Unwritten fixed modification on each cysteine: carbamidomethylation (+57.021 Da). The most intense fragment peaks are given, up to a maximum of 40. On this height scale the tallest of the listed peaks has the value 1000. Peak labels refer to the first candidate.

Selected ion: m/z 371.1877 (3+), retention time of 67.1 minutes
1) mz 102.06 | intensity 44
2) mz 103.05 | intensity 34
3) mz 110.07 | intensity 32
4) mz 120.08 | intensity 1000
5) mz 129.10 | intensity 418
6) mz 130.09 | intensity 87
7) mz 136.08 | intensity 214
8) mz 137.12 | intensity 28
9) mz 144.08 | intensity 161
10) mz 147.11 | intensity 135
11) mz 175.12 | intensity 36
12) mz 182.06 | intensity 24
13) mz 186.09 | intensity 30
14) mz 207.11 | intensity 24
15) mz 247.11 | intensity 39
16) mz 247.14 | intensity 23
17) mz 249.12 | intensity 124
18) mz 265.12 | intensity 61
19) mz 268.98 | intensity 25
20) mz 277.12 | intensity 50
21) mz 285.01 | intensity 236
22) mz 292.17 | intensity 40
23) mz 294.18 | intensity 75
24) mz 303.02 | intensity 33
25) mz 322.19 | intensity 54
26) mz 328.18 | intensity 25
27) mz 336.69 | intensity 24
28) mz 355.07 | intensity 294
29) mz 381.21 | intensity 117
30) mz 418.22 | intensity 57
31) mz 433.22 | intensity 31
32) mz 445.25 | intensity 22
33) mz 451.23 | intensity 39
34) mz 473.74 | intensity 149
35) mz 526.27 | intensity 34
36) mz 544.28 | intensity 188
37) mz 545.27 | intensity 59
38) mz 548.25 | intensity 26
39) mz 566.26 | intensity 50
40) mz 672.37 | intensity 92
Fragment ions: immonium F (120.08); y1-H2O (129.10); immonium Y (136.08); y4 (544.28); y7-H2O++ (473.74); y1 (147.11); a2 (249.12); y3 (381.21); y5 (672.37); y1-NH3 (130.09); y2 (294.18); y6++ (418.22); b2 (277.12); immonium E (102.06); int YK (292.17); y4-H2O (526.27); y5-NH3++ (328.18); y5++ (336.69)
Hits: {"FEYKYSFK": "99%"}
Chemical formula: C56H74N10O14
Calculated mass: 1110.5386 Da
Error: +2.4 ppm
Matched intensity: 68%
Taxon: Homo sapiens
Residues the ladder does not order: F1-E2

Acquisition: The sample was prepared from Homo sapiens. Sample details: material: prostate tissue, FFPE radical prostatectomy; extract: whole cell protein extract, FASP digest; method: super-SILAC spike-in, SAX fractionation, Q Exactive. Enzymatic digestion was performed using trypsin. Dissociation method: HCD.